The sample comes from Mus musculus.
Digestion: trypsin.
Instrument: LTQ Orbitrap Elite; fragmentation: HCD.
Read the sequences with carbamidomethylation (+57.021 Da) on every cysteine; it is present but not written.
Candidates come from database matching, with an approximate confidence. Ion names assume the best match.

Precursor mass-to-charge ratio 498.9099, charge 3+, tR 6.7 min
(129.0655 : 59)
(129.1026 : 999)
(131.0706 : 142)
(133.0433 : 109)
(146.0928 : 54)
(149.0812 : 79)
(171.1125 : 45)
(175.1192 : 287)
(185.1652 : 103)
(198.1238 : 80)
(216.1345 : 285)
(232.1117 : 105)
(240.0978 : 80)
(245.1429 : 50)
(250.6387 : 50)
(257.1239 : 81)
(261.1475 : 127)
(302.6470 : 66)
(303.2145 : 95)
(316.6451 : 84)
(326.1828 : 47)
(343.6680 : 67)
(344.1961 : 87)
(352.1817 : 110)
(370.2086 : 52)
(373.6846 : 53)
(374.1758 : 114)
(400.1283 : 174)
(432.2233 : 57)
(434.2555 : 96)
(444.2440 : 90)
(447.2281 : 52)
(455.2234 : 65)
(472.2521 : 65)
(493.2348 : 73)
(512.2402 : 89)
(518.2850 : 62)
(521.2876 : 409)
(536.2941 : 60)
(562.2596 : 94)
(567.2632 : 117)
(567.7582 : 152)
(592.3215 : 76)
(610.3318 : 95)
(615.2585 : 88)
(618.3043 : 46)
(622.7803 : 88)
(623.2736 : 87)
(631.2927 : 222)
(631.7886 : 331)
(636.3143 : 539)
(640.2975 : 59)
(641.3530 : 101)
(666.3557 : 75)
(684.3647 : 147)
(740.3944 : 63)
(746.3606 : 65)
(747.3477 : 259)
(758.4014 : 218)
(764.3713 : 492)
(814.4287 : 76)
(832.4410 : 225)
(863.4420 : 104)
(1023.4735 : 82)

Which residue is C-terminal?
Arginine [R].

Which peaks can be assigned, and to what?
175.12 -> y1 +R; 303.21 -> y2 +K; 434.26 -> y3 +M; 521.29 -> y4 +S; 261.15 -> y4++; 636.31 -> y5 +D; 764.37 -> y6 +Q; 863.44 -> y7 +V; 432.22 -> y7++; 1023.47 -> y8 +C; 512.24 -> y8++; 640.30 -> y10++ +QQ; 216.13 -> b2 +SK; 344.20 -> b3 +Q; 472.25 -> b4 +Q; 316.65 -> b5++ +C; 618.30 -> y5-H2O; 746.36 -> y6-H2O; 747.35 -> y6-NH3; 373.68 -> y6-H2O++; 374.18 -> y6-NH3++; 567.26 -> y9-H2O++; 567.76 -> y9-NH3++; 631.29 -> y10-H2O++; 631.79 -> y10-NH3++; 198.12 -> b2-H2O; 326.18 -> b3-H2O; 455.22 -> b4-NH3; 615.26 -> b5-NH3; 493.23 -> prec-NH3+++; 257.12 -> int QQ; 133.04 -> imm. C(cam)

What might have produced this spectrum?
SKQQCVQDSMKR
Confidence in the match: 99%

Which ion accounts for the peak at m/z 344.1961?
The signal at m/z 344.1961 is annotated b3: the first 3 residues (SKQ), charge 1+.

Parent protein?
E3 ubiquitin/ISG15 ligase TRIM25 (Trim25, Q61510), residues 224 to 235.